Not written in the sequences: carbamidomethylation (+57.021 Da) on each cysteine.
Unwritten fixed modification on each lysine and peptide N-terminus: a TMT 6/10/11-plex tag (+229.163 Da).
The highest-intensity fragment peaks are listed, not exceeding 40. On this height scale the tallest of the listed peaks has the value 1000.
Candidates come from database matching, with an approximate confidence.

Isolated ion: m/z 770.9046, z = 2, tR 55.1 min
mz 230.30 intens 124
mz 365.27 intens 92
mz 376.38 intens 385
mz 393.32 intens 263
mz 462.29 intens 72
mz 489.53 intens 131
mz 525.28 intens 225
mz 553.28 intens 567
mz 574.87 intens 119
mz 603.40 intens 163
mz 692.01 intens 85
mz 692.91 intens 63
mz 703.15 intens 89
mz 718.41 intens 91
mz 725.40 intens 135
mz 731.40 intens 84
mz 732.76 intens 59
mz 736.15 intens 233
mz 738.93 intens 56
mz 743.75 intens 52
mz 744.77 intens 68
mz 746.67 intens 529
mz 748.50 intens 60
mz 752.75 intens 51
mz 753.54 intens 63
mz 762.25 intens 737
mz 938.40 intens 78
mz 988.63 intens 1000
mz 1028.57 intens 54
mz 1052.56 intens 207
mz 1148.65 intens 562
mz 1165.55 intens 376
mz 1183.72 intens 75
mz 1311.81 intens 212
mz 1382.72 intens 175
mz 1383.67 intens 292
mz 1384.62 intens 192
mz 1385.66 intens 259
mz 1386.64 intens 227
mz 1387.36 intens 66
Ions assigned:
- y1 +K, 376.38
- y2 +I, 489.53
- y3 +N, 603.40
- y4 +Q, 731.40
- y6 +PC, 988.63
- y7 +C, 1148.65
- y7^2, 574.87
- b1 +Y, 393.32
- b2 +C, 553.28
- b5 +PCQ, 938.40
- b6 +N, 1052.56
- b7 +I, 1165.55
- a1, 365.27
- a2, 525.28
- p-18^2, 762.25
Top hit: YCPCQNIK (very high, 99%)
Mods: only the fixed ones
Elemental formula: C61[13C]8H111N15[15N]2O18S2
Calculated monoisotopic mass: 1539.7944 Da
Mass error: +0.2 ppm
Share of listed intensity explained: 60%
Backbone bonds with an ion: 6 of 7
Source protein: Prolyl endopeptidase-like (Prepl, Q8C167)
Protein positions: 621-628
Protein's organism: Mus musculus
Measured neutral mass: 1539.795 Da
Residues whose order the peaks leave open: P3-C4

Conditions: Origin (species): Mus musculus. Peptides were produced with trypsin as the protease. The fragmentation method was CID. Fragment tolerance: 0.5 m/z.